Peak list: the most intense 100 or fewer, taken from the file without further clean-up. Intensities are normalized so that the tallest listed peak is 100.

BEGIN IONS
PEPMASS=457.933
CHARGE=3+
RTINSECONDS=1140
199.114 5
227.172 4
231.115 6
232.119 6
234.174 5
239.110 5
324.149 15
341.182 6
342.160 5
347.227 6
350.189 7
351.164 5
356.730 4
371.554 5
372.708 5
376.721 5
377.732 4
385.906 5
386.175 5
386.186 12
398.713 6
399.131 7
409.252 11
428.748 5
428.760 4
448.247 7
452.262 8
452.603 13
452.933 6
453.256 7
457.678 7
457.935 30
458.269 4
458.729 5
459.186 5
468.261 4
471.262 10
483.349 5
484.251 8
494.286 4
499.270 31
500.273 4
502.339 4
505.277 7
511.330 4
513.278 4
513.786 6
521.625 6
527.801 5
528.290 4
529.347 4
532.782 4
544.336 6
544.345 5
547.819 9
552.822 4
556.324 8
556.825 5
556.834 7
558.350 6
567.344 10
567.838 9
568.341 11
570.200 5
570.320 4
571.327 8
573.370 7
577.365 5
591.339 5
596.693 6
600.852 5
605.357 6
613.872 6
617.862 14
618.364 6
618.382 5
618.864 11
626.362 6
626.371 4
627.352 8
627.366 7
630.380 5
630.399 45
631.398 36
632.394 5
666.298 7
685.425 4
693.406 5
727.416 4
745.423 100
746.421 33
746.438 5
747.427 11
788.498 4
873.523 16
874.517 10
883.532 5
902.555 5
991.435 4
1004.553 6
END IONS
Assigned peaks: 239.110 is b2 | 386.186 is b3 | 428.748 is y8-NH3(2+) | 452.262 is prec-NH3(3+) | 457.935 is prec(3+) | 458.269 is prec(3+)+i | 499.270 is b4 | 500.273 is b4+i | 502.339 is y4 | 505.277 is b9-NH3(2+) | 513.786 is b9(2+) | 567.344 is y10(2+) | 570.320 is b10(2+) | 573.370 is y5 | 617.862 is y11(2+) | 618.364 is y11(2+)+i | 627.366 is b5 | 630.399 is y6 | 631.398 is y6+i | 727.416 is y7-H2O | 745.423 is y7 | 746.421 is y7+i | 747.427 is y7+2i | 873.523 is y8
Best candidate: HTFIKDGARILT - 99%
Molecular formula: C62H102N18O17 | Intensity explained: 47% | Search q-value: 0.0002

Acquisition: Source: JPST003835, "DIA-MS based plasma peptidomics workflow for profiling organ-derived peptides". The origin of the sample is Mus musculus. Sample details: material: liver; extract: endogenous peptide extract. The samples were not digested with a protease. Measurements were performed with timsTOF HT as the instrument.